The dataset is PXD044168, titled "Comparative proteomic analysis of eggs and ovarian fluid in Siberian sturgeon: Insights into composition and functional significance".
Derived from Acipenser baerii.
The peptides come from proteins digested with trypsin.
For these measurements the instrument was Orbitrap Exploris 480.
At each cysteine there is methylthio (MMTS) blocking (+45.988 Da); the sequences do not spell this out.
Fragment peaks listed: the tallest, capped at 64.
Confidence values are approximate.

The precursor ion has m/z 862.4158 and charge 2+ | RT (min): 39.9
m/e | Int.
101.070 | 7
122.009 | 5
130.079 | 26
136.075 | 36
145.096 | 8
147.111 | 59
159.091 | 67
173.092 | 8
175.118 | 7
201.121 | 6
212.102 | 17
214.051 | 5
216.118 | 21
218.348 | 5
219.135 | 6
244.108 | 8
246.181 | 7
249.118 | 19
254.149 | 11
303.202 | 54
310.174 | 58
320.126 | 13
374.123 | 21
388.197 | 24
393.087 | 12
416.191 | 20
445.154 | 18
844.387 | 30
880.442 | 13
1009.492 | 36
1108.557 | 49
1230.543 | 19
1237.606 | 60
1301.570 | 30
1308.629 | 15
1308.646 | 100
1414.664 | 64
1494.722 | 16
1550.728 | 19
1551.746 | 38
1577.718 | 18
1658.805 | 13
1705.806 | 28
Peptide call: ATGWAEVEDRDALYK
Reliability: very high
Precursor mass error: -2.5 ppm | Matched intensity: 71% | Bond coverage: 11 of 14 | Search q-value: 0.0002
Peaks accounted for:
| m/z | ion |
|---|---|
| 1308.646 | y11 |
| 159.091 | W immonium |
| 1414.664 | b13 |
| 1237.606 | y10 |
| 147.111 | y1 |
| 310.174 | y2 |
| 1108.557 | y9 |
| 1551.746 | y13 |
| 1009.492 | y8 |
| 136.075 | Y immonium |
| 1301.570 | b12 |
| 844.387 | b8 |
| 388.197 | a4 |
| 416.191 | b4 |
| 1230.543 | b11 |
| 1577.718 | b14 |
| 212.102 | b3-H2O |
| 1494.722 | y12 |
| 880.442 | y7 |
| 173.092 | b2 |
| 145.096 | a2 |
| 244.108 | GW internal |